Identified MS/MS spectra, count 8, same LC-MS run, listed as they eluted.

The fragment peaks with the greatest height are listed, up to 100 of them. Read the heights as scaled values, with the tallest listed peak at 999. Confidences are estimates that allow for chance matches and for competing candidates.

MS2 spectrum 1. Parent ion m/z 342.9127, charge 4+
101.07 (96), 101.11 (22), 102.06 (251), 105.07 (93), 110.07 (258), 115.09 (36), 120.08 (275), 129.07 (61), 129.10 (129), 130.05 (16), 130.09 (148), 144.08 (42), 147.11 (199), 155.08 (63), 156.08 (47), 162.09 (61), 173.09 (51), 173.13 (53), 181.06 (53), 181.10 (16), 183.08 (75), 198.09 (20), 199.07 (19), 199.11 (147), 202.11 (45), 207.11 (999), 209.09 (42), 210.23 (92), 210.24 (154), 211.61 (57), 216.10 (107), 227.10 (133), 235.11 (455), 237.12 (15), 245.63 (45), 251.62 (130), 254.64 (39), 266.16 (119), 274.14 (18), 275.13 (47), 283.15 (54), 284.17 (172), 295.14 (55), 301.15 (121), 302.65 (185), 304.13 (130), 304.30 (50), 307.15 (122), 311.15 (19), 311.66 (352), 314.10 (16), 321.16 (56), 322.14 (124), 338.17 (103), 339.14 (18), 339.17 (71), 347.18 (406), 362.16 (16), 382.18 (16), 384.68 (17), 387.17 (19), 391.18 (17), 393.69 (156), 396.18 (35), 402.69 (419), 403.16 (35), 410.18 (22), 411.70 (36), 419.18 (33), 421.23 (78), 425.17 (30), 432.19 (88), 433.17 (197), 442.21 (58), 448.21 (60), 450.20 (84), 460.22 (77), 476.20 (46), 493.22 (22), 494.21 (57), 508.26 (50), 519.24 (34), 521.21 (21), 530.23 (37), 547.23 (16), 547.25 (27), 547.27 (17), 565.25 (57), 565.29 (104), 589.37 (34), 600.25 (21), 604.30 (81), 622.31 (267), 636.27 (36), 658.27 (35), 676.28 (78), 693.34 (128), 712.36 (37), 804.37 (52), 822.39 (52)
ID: SFSQPEAGGSHHK (almost certain)
Peak identities: 101.07 [imm(Q)] | 101.11 [imm(K)] | 102.06 [imm(E)] | 110.07 [imm(H)] | 120.08 [imm(F)] | 129.07 [internal AG] | 129.10 [y1-H2O] | 130.09 [y1-NH3] | 147.11 [y1] | 198.09 [internal SQ-H2O] | 199.11 [internal PE-CO] | 207.11 [a2] | 209.09 [internal PE-H2O] | 216.10 [internal SQ] | 227.10 [internal PE] | 235.11 [b2] | 245.63 [y4-H2O++] | 254.64 [y4++] | 266.16 [y2-H2O] | 274.14 [y5-H2O++] | 275.13 [internal HH] | 283.15 [y5++] | 284.17 [y2] | 302.65 [y6-H2O++] | 304.13 [b3-H2O] | 307.15 [y9+++] | 311.66 [y6++] | 321.16 [y12++++] | 322.14 [b3] | 338.17 [y7-H2O++] | 339.14 [internal GGSH] | 347.18 [y7++] | 362.16 [internal SHH] | 402.69 [y8-H2O++] | 411.70 [y8++] | 419.18 [internal GSHH] | 421.23 [y3] | 432.19 [b4-H2O] | 433.17 [b4-NH3] | 450.20 [b4] | 460.22 [y9++] | 508.26 [y4] | 530.23 [b5-NH3] | 547.25 [b5] | 547.27 [y5-H2O] | 565.29 [y5] | 604.30 [y6-H2O] | 622.31 [y6] | 693.34 [y7] | 804.37 [y8-H2O] | 822.39 [y8]

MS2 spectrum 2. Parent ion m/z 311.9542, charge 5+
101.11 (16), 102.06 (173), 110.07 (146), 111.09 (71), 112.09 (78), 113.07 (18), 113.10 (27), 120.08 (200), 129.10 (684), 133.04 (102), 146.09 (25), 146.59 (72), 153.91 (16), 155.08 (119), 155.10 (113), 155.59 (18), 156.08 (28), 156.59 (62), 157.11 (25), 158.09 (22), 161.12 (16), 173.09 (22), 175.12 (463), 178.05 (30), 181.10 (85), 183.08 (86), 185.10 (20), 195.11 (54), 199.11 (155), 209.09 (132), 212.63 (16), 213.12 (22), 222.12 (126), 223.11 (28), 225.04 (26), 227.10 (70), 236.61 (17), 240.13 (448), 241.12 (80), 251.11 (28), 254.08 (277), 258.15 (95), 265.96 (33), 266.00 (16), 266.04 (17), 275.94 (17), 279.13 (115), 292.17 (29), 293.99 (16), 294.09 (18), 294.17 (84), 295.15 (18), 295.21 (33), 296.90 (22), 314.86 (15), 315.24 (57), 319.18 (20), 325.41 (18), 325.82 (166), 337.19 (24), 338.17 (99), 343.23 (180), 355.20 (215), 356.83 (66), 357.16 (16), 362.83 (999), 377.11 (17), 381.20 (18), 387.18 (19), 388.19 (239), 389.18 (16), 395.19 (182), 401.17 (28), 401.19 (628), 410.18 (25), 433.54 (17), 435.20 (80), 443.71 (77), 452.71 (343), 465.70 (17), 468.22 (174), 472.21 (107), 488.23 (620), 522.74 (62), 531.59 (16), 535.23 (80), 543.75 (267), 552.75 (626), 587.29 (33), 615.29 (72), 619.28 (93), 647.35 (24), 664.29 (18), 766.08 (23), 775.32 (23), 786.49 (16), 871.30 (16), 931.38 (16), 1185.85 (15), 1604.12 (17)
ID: KEPPEAERFC[Carbamidomethyl]HR (almost certain)
Peak identities: 101.11 [a1] | 102.06 [imm(E)] | 110.07 [imm(H)] | 112.09 [imm(R-NH3)] | 120.08 [imm(F)] | 133.04 [imm(C(cam))] | 156.59 [y2++] | 157.11 [y1-H2O] | 158.09 [y1-NH3] | 175.12 [y1] | 195.11 [internal PP] | 199.11 [internal EP-CO] | 209.09 [internal EP-H2O] | 227.10 [internal EP] | 236.61 [y3++] | 240.13 [b2-H2O] | 241.12 [b2-NH3] | 258.15 [b2] | 294.17 [y2-H2O] | 295.15 [y2-NH3] | 325.82 [y7+++] | 337.19 [b3-H2O] | 338.17 [b3-NH3] | 355.20 [b3] | 388.19 [y5++] | 401.19 [y9+++] | 433.54 [y10+++] | 443.71 [y6-H2O++] | 452.71 [y6++] | 472.21 [y3] | 488.23 [y7++] | 543.75 [y8-H2O++] | 552.75 [y8++] | 619.28 [y4]

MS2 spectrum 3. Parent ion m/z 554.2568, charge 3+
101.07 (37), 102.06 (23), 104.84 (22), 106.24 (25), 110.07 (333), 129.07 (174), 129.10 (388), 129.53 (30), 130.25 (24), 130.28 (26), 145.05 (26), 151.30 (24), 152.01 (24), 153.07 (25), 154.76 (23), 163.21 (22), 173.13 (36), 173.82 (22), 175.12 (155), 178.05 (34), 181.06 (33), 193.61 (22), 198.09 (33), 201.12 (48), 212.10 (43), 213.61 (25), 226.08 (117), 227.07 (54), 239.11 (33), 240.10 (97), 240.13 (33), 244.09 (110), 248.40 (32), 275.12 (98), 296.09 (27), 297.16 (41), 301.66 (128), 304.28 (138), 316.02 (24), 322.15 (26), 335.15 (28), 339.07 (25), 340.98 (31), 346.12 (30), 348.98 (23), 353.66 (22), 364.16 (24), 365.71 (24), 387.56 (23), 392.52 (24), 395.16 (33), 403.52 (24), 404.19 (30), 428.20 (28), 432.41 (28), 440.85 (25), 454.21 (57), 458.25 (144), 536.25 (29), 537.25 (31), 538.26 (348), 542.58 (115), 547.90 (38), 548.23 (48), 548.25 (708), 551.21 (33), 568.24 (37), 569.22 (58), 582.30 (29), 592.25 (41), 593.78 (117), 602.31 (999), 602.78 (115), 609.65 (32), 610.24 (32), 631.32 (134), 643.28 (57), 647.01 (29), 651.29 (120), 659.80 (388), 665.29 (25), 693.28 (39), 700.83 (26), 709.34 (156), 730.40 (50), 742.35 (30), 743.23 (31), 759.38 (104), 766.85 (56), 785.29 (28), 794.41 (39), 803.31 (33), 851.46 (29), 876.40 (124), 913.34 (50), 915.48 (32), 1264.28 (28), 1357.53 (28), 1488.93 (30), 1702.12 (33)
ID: QDVNEC[Carbamidomethyl]GQKPGLC[Carbamidomethyl]R (almost certain)
Peak identities: 101.07 [a1] | 102.06 [imm(E)] | 175.12 [y1] | 226.08 [b2-H2O] | 227.07 [b2-NH3] | 244.09 [b2] | 301.66 [y5++] | 335.15 [y2] | 346.12 [internal C[Carbamidomethyl]GQ] | 365.71 [y6++] | 428.20 [internal PGLC[Carbamidomethyl]] | 458.25 [y8++] | 538.26 [y9++] | 548.25 [precursor-H2O+++] | 568.24 [b5-H2O] | 569.22 [b5-NH3] | 593.78 [y10-H2O++] | 602.31 [y5] | 602.78 [y10++] | 651.29 [y11-NH3++] | 659.80 [y11++] | 700.83 [y12-NH3++] | 709.34 [y12++] | 730.40 [y6] | 766.85 [y13++] | 785.29 [b7-H2O] | 913.34 [b8-H2O] | 915.48 [y8]

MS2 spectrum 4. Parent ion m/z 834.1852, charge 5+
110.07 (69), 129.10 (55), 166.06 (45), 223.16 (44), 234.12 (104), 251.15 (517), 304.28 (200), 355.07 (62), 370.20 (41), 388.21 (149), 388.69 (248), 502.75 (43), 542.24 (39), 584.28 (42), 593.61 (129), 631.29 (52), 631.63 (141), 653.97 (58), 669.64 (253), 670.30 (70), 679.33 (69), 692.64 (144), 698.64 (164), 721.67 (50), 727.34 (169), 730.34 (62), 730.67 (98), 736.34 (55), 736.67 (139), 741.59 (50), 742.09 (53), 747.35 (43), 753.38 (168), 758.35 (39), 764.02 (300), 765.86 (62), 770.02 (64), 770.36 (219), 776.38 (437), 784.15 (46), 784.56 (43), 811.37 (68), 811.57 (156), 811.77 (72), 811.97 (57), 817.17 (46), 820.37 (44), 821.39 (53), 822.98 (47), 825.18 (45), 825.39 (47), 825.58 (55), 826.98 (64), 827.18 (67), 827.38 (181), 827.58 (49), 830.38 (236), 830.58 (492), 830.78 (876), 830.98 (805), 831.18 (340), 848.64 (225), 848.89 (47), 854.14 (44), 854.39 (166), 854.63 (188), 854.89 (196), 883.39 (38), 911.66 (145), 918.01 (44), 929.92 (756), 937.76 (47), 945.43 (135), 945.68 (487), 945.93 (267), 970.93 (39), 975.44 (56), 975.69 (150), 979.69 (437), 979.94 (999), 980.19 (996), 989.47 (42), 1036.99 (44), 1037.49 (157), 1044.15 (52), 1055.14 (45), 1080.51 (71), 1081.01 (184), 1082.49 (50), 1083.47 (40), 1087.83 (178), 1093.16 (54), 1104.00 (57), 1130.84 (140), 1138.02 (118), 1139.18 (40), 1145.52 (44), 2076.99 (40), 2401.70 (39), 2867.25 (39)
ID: LHHHLDHNNTHHFHNDSITPSERGEPSNEPSTETNK isolated at M+1 (highly likely)
Peak identities: 110.07 [imm(H)] | 129.10 [y1-H2O] | 223.16 [a2] | 251.15 [b2] | 370.20 [b3-H2O] | 388.21 [b3] | 388.69 [y7++] | 502.75 [b8++] | 631.29 [b15+++] | 631.63 [b15+++ iso1] | 653.97 [y18+++] | 669.64 [b16+++] | 670.30 [b11-NH3++] | 679.33 [y6] | 698.64 [b17+++] | 736.34 [b18+++] | 736.67 [b18+++ iso1] | 747.35 [b12++] | 753.38 [b6] | 770.02 [b19+++] | 770.36 [b19+++ iso1] | 776.38 [y7] | 811.37 [y35^5] | 811.57 [y35^5 iso1] | 811.77 [y35^5 iso2] | 811.97 [y35^5 iso3] | 830.38 [precursor-H2O^5] | 830.58 [precursor-NH3^5] | 830.78 [precursor-NH3^5 iso1] | 830.98 [precursor-NH3^5 iso2] | 831.18 [precursor-NH3^5 iso3] | 929.92 [y17++] | 1036.99 [y19++] | 1037.49 [y19++ iso1] | 1080.51 [y20++] | 1081.01 [y20++ iso1] | 1087.83 [b28+++] | 1104.00 [b18++] | 1130.84 [b29+++] | 1138.02 [y21++] | 1145.52 [b19-H2O++]

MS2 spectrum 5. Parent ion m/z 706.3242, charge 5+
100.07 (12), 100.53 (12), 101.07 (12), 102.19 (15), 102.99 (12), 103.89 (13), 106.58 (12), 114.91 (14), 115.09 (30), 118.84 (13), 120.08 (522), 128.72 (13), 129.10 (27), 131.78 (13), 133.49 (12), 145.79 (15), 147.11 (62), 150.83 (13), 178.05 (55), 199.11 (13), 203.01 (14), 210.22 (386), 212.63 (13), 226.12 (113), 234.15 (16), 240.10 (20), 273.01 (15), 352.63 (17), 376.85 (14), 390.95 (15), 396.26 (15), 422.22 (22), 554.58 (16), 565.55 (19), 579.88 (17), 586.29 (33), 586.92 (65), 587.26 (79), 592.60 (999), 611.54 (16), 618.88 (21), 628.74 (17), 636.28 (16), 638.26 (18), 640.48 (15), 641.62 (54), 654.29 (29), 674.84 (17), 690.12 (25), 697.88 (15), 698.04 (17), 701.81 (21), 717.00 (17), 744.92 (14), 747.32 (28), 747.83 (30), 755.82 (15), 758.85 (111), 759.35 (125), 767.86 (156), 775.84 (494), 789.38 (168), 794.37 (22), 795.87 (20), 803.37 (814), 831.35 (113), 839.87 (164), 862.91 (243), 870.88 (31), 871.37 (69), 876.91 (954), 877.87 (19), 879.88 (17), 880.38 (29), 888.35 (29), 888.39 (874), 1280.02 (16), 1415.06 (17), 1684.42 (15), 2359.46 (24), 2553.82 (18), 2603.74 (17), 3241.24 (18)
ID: NLSRDNRQENYGSAFPQGGENRNENEESTSK (highly likely)
Peak identities: 101.07 [imm(Q)] | 120.08 [imm(F)] | 129.10 [y1-H2O] | 147.11 [y1] | 226.12 [internal PQ] | 234.15 [y2] | 422.22 [y4] | 586.29 [b5] | 592.60 [y16+++] | 641.62 [y17+++] | 654.29 [y11++] | 747.32 [y13++] | 747.83 [y13++ iso1] | 758.85 [b13-H2O++] | 759.35 [b13-H2O++ iso1] | 767.86 [b13++] | 775.84 [y14++] | 803.37 [b14++] | 831.35 [y15-NH3++] | 839.87 [y15++] | 876.91 [b15++] | 879.88 [y16-NH3++] | 880.38 [y16-NH3++ iso1] | 888.39 [y16++]

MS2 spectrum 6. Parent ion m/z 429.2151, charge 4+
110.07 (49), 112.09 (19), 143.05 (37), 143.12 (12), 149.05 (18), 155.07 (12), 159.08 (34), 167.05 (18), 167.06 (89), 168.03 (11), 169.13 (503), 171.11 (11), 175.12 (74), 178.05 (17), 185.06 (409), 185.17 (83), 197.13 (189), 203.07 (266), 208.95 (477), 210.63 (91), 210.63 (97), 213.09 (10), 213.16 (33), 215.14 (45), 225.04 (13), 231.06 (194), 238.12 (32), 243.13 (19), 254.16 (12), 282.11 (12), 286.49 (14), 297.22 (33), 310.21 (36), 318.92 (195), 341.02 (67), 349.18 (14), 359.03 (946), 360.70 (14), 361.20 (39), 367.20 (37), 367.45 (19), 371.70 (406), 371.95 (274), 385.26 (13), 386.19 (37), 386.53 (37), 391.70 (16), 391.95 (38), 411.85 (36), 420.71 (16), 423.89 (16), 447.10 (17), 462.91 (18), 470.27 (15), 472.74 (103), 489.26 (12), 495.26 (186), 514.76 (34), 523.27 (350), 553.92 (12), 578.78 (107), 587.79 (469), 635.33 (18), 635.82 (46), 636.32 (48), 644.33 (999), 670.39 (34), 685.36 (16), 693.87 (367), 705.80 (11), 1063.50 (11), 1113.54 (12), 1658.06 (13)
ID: DDPVLETSHQNFRR (almost certain)
Peak identities: 110.07 [imm(H)] | 112.09 [imm(R-NH3)] | 169.13 [internal PV-CO] | 175.12 [y1] | 185.17 [internal VL-CO] | 197.13 [internal PV] | 203.07 [a2] | 213.09 [internal DP] | 213.16 [internal VL] | 215.14 [internal LE-CO] | 231.06 [b2] | 243.13 [internal LE] | 286.49 [y6+++] | 310.21 [internal PVL] | 349.18 [y8+++] | 360.70 [y5++] | 371.70 [y12++++] | 371.95 [y12++++ iso1] | 462.91 [y11+++] | 472.74 [y7++] | 495.26 [y12+++] | 514.76 [y8-NH3++] | 523.27 [y8++] | 578.78 [y9-H2O++] | 587.79 [y9++] | 635.33 [y10-H2O++] | 635.82 [y10-NH3++] | 636.32 [y10-NH3++ iso1] | 644.33 [y10++] | 685.36 [y11-NH3++] | 693.87 [y11++]

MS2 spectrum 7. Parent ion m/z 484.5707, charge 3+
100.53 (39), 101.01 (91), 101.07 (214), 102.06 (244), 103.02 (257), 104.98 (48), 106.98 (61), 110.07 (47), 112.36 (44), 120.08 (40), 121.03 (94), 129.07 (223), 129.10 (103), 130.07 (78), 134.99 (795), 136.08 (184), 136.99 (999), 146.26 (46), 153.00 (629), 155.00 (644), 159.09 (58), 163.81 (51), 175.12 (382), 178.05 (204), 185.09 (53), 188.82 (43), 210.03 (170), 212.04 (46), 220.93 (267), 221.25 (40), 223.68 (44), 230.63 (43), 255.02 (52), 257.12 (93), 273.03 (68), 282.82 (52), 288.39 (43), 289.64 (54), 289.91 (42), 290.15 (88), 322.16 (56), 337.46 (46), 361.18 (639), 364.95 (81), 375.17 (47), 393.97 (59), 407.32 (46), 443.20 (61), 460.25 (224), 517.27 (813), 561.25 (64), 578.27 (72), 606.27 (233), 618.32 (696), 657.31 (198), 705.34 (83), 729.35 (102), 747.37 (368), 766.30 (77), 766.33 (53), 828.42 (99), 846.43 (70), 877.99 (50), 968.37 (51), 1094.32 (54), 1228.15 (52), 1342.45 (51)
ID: AGQWYVETGVADR (almost certain)
Peak identities: 101.07 [a2] | 102.06 [imm(E)] | 129.07 [b2] | 136.08 [imm(Y)] | 159.09 [imm(W)] | 175.12 [y1] | 230.63 [y4++] | 257.12 [b3] | 290.15 [y2] | 361.18 [y3] | 443.20 [b4] | 460.25 [y4] | 517.27 [y5] | 578.27 [a5] | 606.27 [b5] | 618.32 [y6] | 705.34 [b6] | 729.35 [y7-H2O] | 747.37 [y7] | 828.42 [y8-H2O] | 846.43 [y8]

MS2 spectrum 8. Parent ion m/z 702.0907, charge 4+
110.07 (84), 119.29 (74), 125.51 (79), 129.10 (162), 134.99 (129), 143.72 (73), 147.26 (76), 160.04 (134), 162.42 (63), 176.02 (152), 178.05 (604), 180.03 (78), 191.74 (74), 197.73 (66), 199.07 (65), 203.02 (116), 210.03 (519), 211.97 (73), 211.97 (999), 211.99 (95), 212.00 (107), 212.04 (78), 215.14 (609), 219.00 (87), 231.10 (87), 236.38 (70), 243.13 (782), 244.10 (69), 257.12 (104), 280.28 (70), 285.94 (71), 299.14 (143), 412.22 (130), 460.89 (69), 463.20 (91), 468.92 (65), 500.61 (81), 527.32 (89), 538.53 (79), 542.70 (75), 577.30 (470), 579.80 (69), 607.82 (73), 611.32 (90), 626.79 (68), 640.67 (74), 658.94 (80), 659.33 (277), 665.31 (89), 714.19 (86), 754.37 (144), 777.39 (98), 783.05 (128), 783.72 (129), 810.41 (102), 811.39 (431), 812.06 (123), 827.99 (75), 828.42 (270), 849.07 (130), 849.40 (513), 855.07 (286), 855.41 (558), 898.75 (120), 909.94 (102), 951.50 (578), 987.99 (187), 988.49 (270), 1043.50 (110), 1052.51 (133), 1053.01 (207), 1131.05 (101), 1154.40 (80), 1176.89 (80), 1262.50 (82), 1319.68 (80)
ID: IEESSGVEGVEHEESQKPLNGFFTR (highly likely)
Peak identities: 110.07 [imm(H)] | 215.14 [a2] | 243.13 [b2] | 783.05 [y21+++] | 812.06 [y22+++] | 855.07 [y23+++] | 855.41 [y23+++ iso1] | 909.94 [y15++] | 951.50 [y8] | 987.99 [y17++] | 988.49 [y17++ iso1] | 1043.50 [y18-H2O++] | 1052.51 [y18++] | 1053.01 [y18++ iso1]

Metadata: The biological material was derived from Homo sapiens. Experimental condition: strain: U2OS; material: cells; method: Q Exactive HF; fraction: F2. Digest: trypsin. Fragmentation technique: HCD.